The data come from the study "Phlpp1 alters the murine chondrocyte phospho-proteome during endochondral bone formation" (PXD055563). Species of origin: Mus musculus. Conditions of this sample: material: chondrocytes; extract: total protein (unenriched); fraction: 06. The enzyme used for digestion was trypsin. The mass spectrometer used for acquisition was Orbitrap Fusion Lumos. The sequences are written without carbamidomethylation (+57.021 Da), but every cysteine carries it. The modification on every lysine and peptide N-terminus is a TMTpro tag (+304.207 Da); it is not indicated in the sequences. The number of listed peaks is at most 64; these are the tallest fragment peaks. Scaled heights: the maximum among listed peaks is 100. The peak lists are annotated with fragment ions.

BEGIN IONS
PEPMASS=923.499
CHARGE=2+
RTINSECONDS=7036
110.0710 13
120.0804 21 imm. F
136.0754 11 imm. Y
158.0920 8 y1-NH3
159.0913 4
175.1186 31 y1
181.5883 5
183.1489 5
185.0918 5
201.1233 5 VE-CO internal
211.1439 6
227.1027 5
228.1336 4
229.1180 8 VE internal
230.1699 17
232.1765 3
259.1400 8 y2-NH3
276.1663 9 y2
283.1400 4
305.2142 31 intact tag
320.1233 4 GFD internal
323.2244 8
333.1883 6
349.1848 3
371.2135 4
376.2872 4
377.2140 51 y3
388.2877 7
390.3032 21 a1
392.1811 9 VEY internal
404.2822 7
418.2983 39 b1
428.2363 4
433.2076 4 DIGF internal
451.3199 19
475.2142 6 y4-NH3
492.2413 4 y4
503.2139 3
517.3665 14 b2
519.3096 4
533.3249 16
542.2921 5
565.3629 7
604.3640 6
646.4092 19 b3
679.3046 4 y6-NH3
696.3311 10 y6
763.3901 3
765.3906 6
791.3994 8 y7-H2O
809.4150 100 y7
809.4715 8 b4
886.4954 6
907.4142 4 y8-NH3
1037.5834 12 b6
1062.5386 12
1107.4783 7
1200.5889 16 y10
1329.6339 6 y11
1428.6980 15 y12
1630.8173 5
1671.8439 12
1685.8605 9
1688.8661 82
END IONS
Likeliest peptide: IVEYLDIGFDTTR
Confidence in the match: confident, 99%
Close rivals: nothing close
Modifications: only the fixed ones
Elemental formula: C78[13C]7H133N17[15N]2O26
Theoretical neutral mass: 1844.9845 Da
Matched intensity: 61%
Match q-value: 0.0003
Source protein: Collagen alpha-3(VI) chain (Col6a3, E9PWQ3)
Taxon: Mus musculus